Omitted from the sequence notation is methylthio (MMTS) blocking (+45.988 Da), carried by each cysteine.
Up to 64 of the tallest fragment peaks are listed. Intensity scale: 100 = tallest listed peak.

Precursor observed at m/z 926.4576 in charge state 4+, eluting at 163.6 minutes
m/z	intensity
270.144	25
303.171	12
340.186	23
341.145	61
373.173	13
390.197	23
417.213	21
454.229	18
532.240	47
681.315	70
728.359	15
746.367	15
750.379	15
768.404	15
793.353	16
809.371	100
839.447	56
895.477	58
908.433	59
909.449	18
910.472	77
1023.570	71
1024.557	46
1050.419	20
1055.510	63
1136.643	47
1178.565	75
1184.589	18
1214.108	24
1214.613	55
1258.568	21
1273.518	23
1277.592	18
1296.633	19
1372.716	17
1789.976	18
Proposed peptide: EGESLGSSSESLLPENISTVKDFLQFVQYQNEK, 90%
PTMs: none
Formula: C162H252N40O59
Mass error: +1.7 ppm
Explained intensity: 44%
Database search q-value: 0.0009
Protein match: Uncharacterized protein YMR160W (YMR160W, Q03823)
Protein positions: 625-657
Protein's organism: Saccharomyces cerevisiae
Residues whose order the peaks leave open: E1-S11, P14-F23, L24-Q25, Y29-Q30, N31-K33
Assignments: [(340.186, "int. LPE"), (341.145, "int. PEN"), (373.173, "y3-17"), (390.197, "y3"), (454.229, "int. LPEN"), (681.315, "y5"), (809.371, "y6"), (908.433, "y7"), (1050.419, "b11"), (1055.510, "y8"), (1214.108, "y20^2"), (1214.613, "y20^2 13C"), (1258.568, "b13-18"), (1296.633, "y10")]

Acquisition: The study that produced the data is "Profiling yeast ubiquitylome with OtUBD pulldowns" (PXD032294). Organism of origin: Saccharomyces cerevisiae. Peptides were generated by digestion with trypsin. Data acquired on Q Exactive.